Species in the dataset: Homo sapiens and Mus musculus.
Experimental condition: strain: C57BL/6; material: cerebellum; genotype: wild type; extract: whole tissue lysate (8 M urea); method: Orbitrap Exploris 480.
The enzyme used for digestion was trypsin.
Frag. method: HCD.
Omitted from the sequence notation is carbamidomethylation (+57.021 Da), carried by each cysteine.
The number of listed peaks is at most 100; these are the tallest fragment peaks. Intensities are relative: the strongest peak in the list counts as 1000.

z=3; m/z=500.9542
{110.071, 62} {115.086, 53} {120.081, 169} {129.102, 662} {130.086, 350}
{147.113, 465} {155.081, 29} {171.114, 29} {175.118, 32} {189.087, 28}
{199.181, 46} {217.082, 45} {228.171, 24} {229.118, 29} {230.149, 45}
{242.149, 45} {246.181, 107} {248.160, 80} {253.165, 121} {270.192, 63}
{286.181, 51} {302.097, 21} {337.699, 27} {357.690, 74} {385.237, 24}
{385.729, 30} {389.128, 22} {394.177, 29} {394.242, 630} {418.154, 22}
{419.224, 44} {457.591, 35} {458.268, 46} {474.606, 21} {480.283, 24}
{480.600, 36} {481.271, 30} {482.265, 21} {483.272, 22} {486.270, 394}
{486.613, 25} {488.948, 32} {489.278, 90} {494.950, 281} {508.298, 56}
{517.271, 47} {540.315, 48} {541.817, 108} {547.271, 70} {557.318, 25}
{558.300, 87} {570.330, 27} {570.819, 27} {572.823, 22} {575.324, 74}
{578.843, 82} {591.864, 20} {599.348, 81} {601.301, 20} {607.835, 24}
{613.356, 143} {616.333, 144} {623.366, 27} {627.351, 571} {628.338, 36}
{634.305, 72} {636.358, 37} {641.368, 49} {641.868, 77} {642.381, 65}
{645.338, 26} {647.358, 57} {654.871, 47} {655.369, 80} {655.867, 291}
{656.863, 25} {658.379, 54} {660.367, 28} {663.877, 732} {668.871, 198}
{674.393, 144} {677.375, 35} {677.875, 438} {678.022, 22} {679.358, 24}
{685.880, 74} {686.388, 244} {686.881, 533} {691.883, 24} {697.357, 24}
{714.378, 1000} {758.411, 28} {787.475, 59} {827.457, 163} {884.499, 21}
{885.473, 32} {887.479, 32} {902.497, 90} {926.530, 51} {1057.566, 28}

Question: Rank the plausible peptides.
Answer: LRSELDIVRGNTK (confidence 0.99)

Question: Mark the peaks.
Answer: {"y1-H2O": 129.102, "y1-NH3": 130.086, "y1": 147.113, "int. SE-CO": 189.087, "int. SE": 217.082, "int. LD": 229.118, "y2-H2O": 230.149, "y2": 248.160, "b2-NH3": 253.165, "b2": 270.192, "y6(2+)": 337.699, "b6(2+)": 357.690, "y7-H2O(2+)": 385.237, "y7-NH3(2+)": 385.729, "y7(2+)": 394.242, "y4": 419.224, "a4": 458.268, "b4": 486.270, "prec-H2O(3+)": 494.950, "y9(2+)": 508.298, "b9(2+)": 541.817, "y5-H2O": 557.318, "y5-NH3": 558.300, "b10(2+)": 570.330, "y10(2+)": 572.823, "y5": 575.324, "b5": 599.348, "y11(2+)": 616.333, "b11(2+)": 627.351, "b12-H2O(2+)": 668.871, "y6": 674.393, "b12(2+)": 677.875, "y12-NH3(2+)": 685.880, "b6-NH3": 697.357, "b6": 714.378, "y7": 787.475, "b7": 827.457, "y8-H2O": 884.499, "y8-NH3": 885.473, "y8": 902.497, "b8": 926.530}

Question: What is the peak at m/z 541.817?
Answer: m/z 541.817 corresponds to b9(2+), i.e. the first 9 residues (LRSELDIVR), charge 2+.